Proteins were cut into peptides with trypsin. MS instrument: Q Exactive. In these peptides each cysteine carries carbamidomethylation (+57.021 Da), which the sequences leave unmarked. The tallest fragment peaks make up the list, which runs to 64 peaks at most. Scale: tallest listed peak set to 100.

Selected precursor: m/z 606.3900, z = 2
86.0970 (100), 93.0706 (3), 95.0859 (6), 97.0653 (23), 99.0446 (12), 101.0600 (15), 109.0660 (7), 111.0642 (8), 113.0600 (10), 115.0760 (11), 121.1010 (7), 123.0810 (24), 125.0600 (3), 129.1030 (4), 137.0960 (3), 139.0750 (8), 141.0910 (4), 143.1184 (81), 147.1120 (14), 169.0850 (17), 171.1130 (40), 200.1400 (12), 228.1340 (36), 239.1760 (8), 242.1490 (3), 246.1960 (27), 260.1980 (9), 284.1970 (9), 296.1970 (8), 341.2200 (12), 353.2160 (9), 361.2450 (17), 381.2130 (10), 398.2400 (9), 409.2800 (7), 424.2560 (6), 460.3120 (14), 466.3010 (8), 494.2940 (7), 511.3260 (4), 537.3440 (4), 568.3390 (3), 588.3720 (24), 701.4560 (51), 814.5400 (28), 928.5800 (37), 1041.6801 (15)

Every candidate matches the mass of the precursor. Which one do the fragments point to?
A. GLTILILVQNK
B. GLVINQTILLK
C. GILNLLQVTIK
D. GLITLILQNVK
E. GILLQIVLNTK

Best fit: C
Number of matched b and y ions: 3 for A, 4 for B, 12 for C, 5 for D and 5 for E.

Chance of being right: 99%
Marked peaks: y_1 (147.11) | y_2 (260.20) | y_3 (361.25) | y_4 (460.31) | y_5 (588.37) | y_6 (701.46) | y_7 (814.54) | y_8 (928.58) | b_2 (171.11) | b_3 (284.20) | b_4 (398.24) | b_5 (511.33) | y_1-18 (129.10) | b_4-17 (381.21) | b_5-17 (494.29) | a_2 (143.12) | internal LN-28 (200.14) | internal LN (228.13) | internal LQ (242.15) | internal ILN (341.22) | imm L/I (86.10)